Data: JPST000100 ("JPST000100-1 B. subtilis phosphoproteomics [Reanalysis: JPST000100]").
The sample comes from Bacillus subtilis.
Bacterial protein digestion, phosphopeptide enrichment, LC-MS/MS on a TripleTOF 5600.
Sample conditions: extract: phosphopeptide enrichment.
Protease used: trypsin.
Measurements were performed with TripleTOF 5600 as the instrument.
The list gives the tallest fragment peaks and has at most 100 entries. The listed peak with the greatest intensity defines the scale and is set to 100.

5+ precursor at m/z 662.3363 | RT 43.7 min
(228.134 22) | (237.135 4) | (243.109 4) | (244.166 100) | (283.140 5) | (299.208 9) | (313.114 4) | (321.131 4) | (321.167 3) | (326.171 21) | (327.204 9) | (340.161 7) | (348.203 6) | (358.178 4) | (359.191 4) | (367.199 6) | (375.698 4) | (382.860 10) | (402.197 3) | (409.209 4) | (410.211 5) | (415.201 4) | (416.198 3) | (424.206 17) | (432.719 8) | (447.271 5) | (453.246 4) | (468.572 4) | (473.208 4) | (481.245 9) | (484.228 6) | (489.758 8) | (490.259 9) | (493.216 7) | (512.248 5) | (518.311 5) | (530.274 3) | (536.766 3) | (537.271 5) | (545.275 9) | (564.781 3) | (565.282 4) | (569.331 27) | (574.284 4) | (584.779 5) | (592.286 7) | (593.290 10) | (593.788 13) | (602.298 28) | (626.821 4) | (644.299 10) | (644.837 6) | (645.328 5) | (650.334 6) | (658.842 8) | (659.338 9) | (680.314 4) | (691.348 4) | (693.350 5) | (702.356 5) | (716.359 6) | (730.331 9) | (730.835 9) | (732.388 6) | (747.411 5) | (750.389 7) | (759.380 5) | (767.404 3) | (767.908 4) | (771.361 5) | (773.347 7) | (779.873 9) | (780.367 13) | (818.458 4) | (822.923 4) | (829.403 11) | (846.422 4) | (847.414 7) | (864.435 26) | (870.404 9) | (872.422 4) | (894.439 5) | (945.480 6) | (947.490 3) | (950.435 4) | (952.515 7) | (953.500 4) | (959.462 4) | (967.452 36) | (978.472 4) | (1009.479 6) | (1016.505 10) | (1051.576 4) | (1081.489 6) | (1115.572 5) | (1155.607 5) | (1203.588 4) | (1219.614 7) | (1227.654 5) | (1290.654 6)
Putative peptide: HSKPTQANPQGGISNQEAPIHVSNVM(+15.99)PLDPK, 0.99
Modified residues: oxidation on M26
Formula: C141H227N43O47S
Residues the ladder does not order: H1-A7, Q16-E17, A18-I20, S23-V25, P27-L28, P30-K31
Labelled peaks: 244.166 y2; 602.298 b12 2+; 569.331 y5; 864.435 b8; 228.134 internal GGI; 326.171 internal PLD; 424.206 b8-NH3 2+; 593.788 b12-NH3 2+; 382.860 b11 3+; 593.290 b12-H2O 2+; 1016.505 y9; 481.245 b9 2+; 545.275 b10 2+; 327.204 internal KPT; 659.338 b13 2+ M+1; 658.842 b13 2+; 432.719 b8 2+; 592.286 b17 3+; 847.414 b8-NH3; 750.389 b7; 340.161 internal NPQ; 952.515 y9-CH4SO; 348.203 internal PIH; 650.334 b13-NH3 2+; 716.359 y6; 732.388 b7-H2O; 759.380 b15 2+; 512.248 internal PTQAN; 702.356 b14 2+; 693.350 b14-H2O 2+; 283.140 internal ANP; 1115.572 y10; 447.271 internal PIHV; 626.821 y11 2+; 359.191 y3; 237.135 internal HV; 473.208 internal M(+15.99)PLD; 375.698 b7 2+; 767.908 y14 2+ M+1; 468.572 b14 3+; 243.109 internal NQ; 822.923 y15-H2O 2+; 1051.576 y10-CH4SO; 565.282 b11-NH3 2+; 358.178 internal M(+15.99)PL; 453.246 internal PQGGI; 846.422 b8-H2O; 1203.588 b12; 564.781 b11-H2O 2+; 321.167 b9 3+; 767.404 y14 2+; 536.766 b10-NH3 2+